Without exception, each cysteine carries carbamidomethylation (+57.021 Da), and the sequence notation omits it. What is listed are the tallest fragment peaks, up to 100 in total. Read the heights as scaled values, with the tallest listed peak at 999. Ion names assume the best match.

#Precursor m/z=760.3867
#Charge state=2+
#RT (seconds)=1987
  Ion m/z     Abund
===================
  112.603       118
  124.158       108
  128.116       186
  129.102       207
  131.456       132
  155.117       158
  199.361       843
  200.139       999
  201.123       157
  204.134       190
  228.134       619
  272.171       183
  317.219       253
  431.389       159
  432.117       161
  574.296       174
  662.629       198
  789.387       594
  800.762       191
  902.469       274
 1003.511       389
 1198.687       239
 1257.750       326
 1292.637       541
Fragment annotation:
mz,ion
200.14,a2
201.12,int(LS)
228.13,b2
272.17,y2
574.30,y5
789.39,y7
902.47,y8
1003.51,y9
1292.64,y12
Best hit: NLSTTTLNTSSQPR - 90%
Molecular formula: C61H106N20O25 | Calculated mass: 1518.7638 Da | Precursor error: -3.3 ppm | Bond coverage: 6 of 13 | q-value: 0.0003 | Observed mass: 1518.759 Da | Residues the ladder does not order: N1-L2, S3-T5, N8-T9, S10-Q12, P13-R14

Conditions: Organism: Schistosoma mansoni. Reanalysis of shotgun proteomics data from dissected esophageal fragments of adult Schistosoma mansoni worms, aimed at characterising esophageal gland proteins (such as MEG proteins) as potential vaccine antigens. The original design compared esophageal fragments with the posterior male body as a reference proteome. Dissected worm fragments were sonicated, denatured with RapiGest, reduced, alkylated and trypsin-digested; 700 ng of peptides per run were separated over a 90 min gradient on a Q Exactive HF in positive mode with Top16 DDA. Conditions of this sample: material: esophageal fragment of adult worm; time: adult, 45 days after mouse infection. Digestion protease: trypsin. Data were collected on Q Exactive HF.